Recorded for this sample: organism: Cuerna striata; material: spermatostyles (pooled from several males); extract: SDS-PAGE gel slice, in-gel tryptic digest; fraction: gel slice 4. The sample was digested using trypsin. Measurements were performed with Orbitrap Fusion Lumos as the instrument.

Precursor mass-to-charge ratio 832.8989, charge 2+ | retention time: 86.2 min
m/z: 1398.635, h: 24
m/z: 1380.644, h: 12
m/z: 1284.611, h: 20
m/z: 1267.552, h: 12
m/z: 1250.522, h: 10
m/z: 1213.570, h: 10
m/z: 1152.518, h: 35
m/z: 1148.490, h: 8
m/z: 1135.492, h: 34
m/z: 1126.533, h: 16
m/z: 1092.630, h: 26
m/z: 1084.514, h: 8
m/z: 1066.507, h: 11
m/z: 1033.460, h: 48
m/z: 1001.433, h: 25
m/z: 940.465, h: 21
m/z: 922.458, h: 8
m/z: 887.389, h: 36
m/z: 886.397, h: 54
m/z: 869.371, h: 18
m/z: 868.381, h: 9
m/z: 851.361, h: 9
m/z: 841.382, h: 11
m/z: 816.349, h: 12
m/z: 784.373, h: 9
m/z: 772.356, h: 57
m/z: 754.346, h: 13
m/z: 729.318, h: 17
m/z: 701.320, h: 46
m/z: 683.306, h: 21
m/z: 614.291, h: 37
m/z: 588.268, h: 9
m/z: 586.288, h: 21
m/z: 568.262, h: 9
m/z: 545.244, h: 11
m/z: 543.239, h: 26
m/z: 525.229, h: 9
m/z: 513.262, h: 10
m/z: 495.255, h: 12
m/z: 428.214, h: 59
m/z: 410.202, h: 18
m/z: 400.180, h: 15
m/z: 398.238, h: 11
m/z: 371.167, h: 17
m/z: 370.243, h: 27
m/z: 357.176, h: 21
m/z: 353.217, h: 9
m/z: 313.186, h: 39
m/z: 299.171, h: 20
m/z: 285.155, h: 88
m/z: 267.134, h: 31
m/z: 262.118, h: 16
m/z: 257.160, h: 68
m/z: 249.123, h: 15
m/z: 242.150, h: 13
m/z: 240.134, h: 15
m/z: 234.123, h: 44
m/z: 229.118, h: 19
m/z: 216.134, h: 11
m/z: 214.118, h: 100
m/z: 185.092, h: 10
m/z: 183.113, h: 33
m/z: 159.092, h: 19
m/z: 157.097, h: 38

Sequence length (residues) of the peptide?
16 residues.

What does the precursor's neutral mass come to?
1663.783 Da, calculated as (m/z − 1.00728) × 2.

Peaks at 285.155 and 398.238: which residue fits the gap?
For a gap of 113.083, the match is leucine or isoleucine (L/I), with residue mass 113.084.

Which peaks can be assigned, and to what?
267.134,y2 +FT
1152.518,y10
1267.552,y11 +D
1380.644,y12 +I
157.097,b2 +GV
214.118,b3 +G
285.155,b4 +A
398.238,b5 +I
513.262,b6 +D
940.465,b10
1126.533,b11 +W
1213.570,b12 +S
1284.611,b13 +A
1398.635,b14 +N
249.123,y2-H2O
1135.492,y10-NH3
568.262,y10-NH3++
1250.522,y11-NH3
495.255,b6-H2O
922.458,b10-H2O
257.160,a4
370.243,a5
242.150,int(GAI)
313.186,int(PSK)
357.176,int(GAID)
428.214,int(DPSK)
614.291,int(PSKDW)
701.320,int(PSKDWS)
159.092,imm(W)

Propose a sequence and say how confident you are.
#1 GVGAIDPSKDWSANFT - 99%

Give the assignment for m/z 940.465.
The peak at m/z 940.465 is assigned to b10, which represents the first 10 residues (GVGAIDPSKD), charge 1+.